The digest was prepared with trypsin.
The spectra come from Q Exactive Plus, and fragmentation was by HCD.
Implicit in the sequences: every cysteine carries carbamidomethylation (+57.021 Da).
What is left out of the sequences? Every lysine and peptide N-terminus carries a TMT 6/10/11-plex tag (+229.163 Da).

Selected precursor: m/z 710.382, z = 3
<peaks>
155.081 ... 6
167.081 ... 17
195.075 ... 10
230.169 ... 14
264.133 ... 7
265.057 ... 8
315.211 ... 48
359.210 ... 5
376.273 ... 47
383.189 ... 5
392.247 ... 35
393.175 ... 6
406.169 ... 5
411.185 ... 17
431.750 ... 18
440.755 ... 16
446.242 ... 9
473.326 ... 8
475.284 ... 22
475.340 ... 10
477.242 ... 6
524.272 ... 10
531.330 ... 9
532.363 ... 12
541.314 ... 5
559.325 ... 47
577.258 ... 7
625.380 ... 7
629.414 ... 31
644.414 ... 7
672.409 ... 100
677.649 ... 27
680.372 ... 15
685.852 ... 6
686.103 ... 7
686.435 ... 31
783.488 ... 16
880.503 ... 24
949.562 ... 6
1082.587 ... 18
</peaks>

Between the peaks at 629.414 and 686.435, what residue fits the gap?
Subtraction gives 57.021, which matches the residue mass of glycine (G) (57.021).

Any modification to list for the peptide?
Reportable modification: yes; phosphorylation on S10.

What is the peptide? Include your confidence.
ESIIPPSEPS(ph)PGPGVK
How sure: confident
Lower-ranked matches: none

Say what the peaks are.
- y1+, 376.27
- y2+, 475.34
- y3+, 532.36
- y4+, 629.41
- y4++, 315.21
- y5+, 686.44
- y6+, 783.49
- y6++, 392.25
- y8++, 524.27
- b1+, 359.21
- b2+, 446.24
- b3+, 559.33
- b4+, 672.41
- b8+, 1082.59
- y8-H3PO4+, 949.56
- y8-H3PO4++, 475.28
- y12-H3PO4++, 680.37
- b3-H2O+, 541.31
- a3+, 531.33
- a4+, 644.41
- int. PG, 155.08
- int. PS(ph), 265.06
- int. PPSE, 411.19
- cleaved tag, 230.17

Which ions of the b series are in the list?
b1, b2, b3, b4 and b8.

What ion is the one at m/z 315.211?
m/z 315.211 is assigned as y4++, that is, the last 4 residues (PGVK), charge 2+.

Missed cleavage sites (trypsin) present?
No.